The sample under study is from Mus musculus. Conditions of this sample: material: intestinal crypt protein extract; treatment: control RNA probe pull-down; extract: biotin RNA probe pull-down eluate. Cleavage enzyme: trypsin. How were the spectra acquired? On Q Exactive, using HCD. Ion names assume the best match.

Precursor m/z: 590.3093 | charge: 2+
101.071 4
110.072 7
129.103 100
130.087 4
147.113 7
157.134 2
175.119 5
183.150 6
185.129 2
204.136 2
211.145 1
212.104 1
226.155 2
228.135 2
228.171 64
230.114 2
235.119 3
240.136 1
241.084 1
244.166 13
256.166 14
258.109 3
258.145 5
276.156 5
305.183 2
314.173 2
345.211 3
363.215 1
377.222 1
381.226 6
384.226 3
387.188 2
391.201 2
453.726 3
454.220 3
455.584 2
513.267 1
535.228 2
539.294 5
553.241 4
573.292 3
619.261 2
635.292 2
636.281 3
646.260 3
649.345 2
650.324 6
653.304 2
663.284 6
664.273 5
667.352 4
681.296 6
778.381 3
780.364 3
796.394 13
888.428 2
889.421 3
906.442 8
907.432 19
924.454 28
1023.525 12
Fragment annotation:
ion	m/z
y1	147.113
y2	244.166
y3	381.226
y5	539.294
y6	667.352
y7	796.394
y8	924.454
y9	1023.525
b2	256.166
b3	384.226
b4	513.267
y1-NH3	130.087
y2-H2O	226.155
y3-H2O	363.215
y6-H2O	649.345
y6-NH3	650.324
y7-H2O	778.381
y8-H2O	906.442
y8-NH3	907.432
y8-H2O++	453.726
y8-NH3++	454.220
a1	129.103
a2	228.171
internal VQ	228.135
internal QE-CO	230.114
internal HP	235.119
internal QE	258.109
imm(Q)	101.071
imm(H)	110.072
Match: (+57.02)-VVQEQGTHPK (probable)
PTMs: carbamidomethylation on the N-terminus
Elemental formula: C50H82N16O17
Precursor error: -0.3 ppm
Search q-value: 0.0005
Organism: Mus musculus